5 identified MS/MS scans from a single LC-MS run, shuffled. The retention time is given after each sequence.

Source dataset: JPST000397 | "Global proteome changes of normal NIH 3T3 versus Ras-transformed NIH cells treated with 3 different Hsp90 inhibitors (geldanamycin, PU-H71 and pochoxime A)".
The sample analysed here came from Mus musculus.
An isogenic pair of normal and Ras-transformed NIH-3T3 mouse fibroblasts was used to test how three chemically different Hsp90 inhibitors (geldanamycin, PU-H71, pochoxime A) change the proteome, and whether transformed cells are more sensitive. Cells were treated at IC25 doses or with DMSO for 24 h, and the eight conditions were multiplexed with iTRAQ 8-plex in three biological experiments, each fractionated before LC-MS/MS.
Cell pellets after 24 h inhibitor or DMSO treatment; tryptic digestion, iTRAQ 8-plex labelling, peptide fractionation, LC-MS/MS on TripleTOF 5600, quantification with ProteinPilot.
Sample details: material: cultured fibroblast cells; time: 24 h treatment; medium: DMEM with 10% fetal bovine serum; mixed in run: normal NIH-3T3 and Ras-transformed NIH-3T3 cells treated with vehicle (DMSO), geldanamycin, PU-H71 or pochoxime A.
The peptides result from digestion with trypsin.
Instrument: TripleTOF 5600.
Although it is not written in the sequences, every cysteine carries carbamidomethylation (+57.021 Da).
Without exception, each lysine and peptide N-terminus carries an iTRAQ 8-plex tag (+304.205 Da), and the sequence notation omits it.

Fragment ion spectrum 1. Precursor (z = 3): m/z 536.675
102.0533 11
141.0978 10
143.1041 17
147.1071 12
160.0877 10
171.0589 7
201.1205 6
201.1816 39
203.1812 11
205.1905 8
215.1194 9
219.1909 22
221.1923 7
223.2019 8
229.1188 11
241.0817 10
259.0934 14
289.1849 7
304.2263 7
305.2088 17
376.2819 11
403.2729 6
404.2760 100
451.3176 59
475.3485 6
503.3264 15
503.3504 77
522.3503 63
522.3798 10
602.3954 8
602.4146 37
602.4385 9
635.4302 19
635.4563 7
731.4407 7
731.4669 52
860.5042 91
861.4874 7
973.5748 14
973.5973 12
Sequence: VVVEELLAK
How sure: high
Peaks accounted for:
ion	m/z
E immonium	102.0533
int. VE	229.1188
int. EE-18	241.0817
int. EE	259.0934
a1	376.2819
b1	404.2760
y1	451.3176
a2	475.3485
b2	503.3504
y2	522.3503
b3	602.4146
y3	635.4302
b4	731.4669
b5	860.5042
b6	973.5973
Eluted at 42.8 min

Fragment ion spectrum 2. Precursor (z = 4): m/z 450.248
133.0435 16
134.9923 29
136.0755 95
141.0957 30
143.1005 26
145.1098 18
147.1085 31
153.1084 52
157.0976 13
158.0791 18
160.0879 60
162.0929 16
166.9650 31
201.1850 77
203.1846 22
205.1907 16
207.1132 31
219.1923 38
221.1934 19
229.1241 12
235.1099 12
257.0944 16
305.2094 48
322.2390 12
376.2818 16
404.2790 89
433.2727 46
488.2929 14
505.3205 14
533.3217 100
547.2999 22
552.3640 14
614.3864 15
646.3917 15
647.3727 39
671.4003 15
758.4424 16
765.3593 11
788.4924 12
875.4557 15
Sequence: VELCSFSGYK
How sure: high
Peaks accounted for:
ion	m/z
C(cam) immonium	133.0435
Y immonium	136.0755
tag ion	305.2094
a1	376.2818
b1	404.2790
b2	533.3217
y3	671.4003
b5-18	875.4557
Eluted at 32.7 min

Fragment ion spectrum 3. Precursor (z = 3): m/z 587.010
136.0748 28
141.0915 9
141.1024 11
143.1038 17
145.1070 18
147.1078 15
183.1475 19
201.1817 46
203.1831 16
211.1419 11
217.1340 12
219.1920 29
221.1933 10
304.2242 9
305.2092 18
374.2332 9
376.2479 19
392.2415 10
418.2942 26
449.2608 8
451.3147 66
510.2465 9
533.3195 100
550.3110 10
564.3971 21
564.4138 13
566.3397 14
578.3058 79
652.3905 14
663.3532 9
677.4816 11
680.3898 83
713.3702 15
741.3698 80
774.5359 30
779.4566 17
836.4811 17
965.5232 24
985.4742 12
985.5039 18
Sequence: SGEYPFPLIK
How sure: high
Peaks accounted for:
ion	m/z
Y immonium	136.0748
tag ion	305.2092
b1	392.2415
b2	449.2608
y1	451.3147
a3	550.3110
y2	564.3971
b3	578.3058
y3	677.4816
a4	713.3702
b4	741.3698
y4	774.5359
b6	985.4742
Eluted at 38.2 min

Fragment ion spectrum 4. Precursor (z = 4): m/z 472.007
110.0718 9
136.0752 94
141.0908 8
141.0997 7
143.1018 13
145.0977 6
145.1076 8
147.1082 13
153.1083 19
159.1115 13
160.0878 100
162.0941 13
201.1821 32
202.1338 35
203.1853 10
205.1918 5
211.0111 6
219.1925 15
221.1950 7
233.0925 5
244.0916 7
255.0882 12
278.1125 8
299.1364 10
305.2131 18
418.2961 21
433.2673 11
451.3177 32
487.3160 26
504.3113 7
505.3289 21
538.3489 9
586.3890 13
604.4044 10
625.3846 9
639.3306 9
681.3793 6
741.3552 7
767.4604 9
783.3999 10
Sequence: ISVYYNESSSK
How sure: high
Peaks accounted for:
ion	m/z
Y immonium	136.0752
tag ion	305.2131
b1	418.2961
y1	451.3177
b2-18	487.3160
b2	505.3289
y2	538.3489
b3-18	586.3890
y3	625.3846
b4	767.4604
Eluted at 27.2 min

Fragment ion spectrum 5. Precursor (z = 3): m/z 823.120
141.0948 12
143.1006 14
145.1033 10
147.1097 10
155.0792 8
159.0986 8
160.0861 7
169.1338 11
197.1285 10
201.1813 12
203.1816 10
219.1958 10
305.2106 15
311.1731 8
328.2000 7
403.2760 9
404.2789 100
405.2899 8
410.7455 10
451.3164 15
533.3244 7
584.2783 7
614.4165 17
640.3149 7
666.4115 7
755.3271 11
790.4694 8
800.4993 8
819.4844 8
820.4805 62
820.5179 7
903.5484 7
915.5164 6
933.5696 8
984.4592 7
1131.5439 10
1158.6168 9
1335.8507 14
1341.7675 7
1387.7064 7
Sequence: VPIWDQDTQFLPGSQK
How sure: high
Peaks accounted for:
ion	m/z
tag ion	305.2106
b1	404.2789
y5^2	410.7455
y1	451.3164
b3	614.4165
y3	666.4115
b4	800.4993
y5	820.4805
b5	915.5164
y6	933.5696
b7	1158.6168
b9	1387.7064
Eluted at 41.7 min